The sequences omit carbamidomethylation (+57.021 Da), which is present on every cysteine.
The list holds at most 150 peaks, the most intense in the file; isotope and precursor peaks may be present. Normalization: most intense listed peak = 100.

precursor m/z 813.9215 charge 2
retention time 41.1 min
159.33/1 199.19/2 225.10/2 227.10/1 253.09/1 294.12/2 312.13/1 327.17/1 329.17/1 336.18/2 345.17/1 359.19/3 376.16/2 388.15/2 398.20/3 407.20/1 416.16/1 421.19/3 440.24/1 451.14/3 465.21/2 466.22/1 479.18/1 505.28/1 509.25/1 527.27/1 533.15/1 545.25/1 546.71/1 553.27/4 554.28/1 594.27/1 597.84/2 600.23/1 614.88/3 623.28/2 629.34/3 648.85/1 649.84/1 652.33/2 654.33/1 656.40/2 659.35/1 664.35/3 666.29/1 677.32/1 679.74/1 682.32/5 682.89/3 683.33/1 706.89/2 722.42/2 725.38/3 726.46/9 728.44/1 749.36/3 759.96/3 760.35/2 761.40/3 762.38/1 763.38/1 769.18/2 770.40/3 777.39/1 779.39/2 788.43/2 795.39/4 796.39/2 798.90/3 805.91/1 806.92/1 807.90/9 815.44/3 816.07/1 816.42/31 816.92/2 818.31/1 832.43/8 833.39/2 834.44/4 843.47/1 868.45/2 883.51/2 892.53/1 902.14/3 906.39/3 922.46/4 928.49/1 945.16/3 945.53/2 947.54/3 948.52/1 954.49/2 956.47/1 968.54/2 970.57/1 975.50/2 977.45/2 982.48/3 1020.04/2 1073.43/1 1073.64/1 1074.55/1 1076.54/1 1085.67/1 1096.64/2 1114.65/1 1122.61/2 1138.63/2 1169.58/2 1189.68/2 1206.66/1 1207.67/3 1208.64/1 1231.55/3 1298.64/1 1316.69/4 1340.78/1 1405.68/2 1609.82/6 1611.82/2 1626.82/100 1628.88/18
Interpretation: SHSLQEIANLLNCK, good
Mods: only the fixed ones | Calculated monoisotopic mass: 1625.8195 Da | Error: +5.5 ppm | Matched intensity: 39% | Cleavages seen: 8 of 13 | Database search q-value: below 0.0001 | Protein match: UDP-3-O-[3-hydroxymyristoyl] glucosamine N-acyltransferase (SAMN05444388_11084, A0A1M5SPS5) | Taxon: Flavobacterium johnsoniae | Precursor neutral mass: 1625.828 Da | Residues the ladder does not order: L4-Q5, N9-L11, N12-K14
Annotated peaks: 1626.82 = p; 832.43 = y7; 682.32 = b6; 553.27 = b5; 795.39 = b7; 761.40 = y6; 770.40 = y13 2+; 398.20 = b7 2+; 421.19 = y3; 294.12 = b3-H2O; 945.53 = y8; 796.39 = b7 13C; 652.33 = b12-NH3 2+; 225.10 = b2; 928.49 = y8-NH3; 649.84 = y11-NH3 2+; 407.20 = b4-H2O; 1076.54 = b10-NH3; 1074.55 = y9; 777.39 = b7-H2O; 1206.66 = b11; 312.13 = b3

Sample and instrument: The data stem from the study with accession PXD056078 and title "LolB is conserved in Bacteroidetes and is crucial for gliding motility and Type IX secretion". Sample from Flavobacterium johnsoniae. The digestion used trypsin. Tandem mass spectra were obtained on timsTOF Pro.